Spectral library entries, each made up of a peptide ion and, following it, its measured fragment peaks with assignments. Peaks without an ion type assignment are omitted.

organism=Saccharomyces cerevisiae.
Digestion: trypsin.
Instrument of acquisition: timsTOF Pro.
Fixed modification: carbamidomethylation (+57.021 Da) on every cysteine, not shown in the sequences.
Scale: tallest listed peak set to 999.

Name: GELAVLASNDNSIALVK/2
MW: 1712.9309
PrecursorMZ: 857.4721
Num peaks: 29
246.180 106 y(2)
284.195 73 LAV internal
300.154 297 b(3)
314.169 45 ELA internal
343.196 132 a(4)
353.180 41 b(4)-H2O
359.263 116 y(3)
371.192 635 b(4)
430.301 233 y(4)
442.265 232 a(5)
470.258 999 b(5)
565.333 29 b(6)-H2O
583.341 686 b(6)
622.840 82 y(12)^2+
626.382 139 a(7)
630.415 53 y(6)
654.380 539 b(7)
707.899 76 y(14)^2+
713.420 30 a(8)
723.401 55 b(8)-H2O
741.412 151 b(8)
744.460 67 y(7)
855.453 33 b(9)
973.528 159 y(9)
1060.566 266 y(10)
1131.601 361 y(11)
1244.686 86 y(12)
1343.751 189 y(13)
1355.675 77 b(14)
How sure: 99%

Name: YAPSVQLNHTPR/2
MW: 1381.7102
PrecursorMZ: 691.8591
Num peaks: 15
373.212 82 y(3)
412.218 61 PSVQ internal
433.228 60 y(7)^2+
500.251 47 b(5)-H2O
510.275 49 y(4)
517.768 38 y(9)-NH3^2+
565.813 52 y(10)-H2O^2+
610.330 330 y(11)^2+
624.315 27 y(5)
720.381 15 y(6)-NH3
737.396 205 y(6)
865.467 271 y(7)
1131.598 194 y(10)-NH3
1148.616 999 y(10)
1382.711 817 precursor
How sure: 99%